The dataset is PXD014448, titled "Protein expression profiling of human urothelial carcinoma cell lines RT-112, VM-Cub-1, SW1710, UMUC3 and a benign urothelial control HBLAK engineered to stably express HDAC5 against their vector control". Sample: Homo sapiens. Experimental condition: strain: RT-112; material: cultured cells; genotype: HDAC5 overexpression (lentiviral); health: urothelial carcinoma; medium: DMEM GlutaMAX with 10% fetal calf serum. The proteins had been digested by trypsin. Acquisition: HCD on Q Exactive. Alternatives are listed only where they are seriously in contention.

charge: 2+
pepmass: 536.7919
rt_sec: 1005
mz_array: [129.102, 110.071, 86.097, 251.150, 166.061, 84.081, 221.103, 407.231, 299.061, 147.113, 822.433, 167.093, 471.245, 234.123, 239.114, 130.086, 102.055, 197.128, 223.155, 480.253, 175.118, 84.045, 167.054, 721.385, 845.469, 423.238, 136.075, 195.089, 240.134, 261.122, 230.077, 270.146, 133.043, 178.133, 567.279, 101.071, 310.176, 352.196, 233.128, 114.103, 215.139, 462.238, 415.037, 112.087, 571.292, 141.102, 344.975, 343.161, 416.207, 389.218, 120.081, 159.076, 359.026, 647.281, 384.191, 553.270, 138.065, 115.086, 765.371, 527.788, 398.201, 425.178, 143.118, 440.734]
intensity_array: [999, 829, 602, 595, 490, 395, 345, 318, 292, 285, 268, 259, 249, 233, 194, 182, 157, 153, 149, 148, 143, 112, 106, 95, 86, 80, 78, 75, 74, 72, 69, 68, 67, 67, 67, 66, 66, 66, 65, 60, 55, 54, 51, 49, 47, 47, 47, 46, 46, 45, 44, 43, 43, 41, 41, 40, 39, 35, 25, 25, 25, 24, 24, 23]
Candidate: no reliable match
Observed mass: 1071.569 Da